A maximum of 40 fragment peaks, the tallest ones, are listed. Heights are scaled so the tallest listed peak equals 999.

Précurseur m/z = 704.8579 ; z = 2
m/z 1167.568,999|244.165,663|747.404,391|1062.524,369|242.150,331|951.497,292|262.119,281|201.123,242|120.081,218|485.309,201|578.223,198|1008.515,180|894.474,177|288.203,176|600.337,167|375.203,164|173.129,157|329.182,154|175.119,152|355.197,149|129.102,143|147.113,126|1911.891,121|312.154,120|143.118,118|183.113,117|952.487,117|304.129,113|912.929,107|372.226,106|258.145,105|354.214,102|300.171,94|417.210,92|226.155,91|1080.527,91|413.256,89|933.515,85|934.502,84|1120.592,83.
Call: AGIST[+27.9949]GFFDLQPK
Reliability: probable, 90%
Modified residues: formylation on T5 | Intensity explained: 69% | Backbone bonds with an ion: 10 of 12 | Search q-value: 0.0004
Fragment matches:
m/z 1167.568,999 y10|244.165,663 y2|747.404,391 y6|1062.524,369 y9-H2O|242.150,331 b3|951.497,292 y8|262.119,281 unknown|201.123,242 int IS|120.081,218 Imm-F|485.309,201 y4|578.223,198 unknown|1008.515,180 unknown|894.474,177 y7|288.203,176 unknown|600.337,167 y5|375.203,164 unknown|173.129,157 int IS-CO|329.182,154 b4|175.119,152 unknown|355.197,149 y3-NH3|129.102,143 y1-H2O|147.113,126 y1|1911.891,121 unknown|312.154,120 unknown|143.118,118 unknown|183.113,117 int IS-H2O|952.487,117 unknown|304.129,113 unknown|912.929,107 unknown|372.226,106 y3|258.145,105 int GIS|354.214,102 y3-H2O|300.171,94 unknown|417.210,92 unknown|226.155,91 y2-H2O|1080.527,91 y9|413.256,89 unknown|933.515,85 unknown|934.502,84 unknown|1120.592,83 unknown.

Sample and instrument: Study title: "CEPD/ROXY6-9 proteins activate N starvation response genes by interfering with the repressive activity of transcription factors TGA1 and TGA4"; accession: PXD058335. Derived from Arabidopsis thaliana. The sample: strain: Col-0; material: root; treatment: biotin 150 µM, 1 h; extract: streptavidin pull-down of biotinylated proteins. Digestion enzyme: trypsin. Instrument of acquisition: Q Exactive HF. Processing: isotope clusters collapsed and converted to charge 1; other peaks left as measured.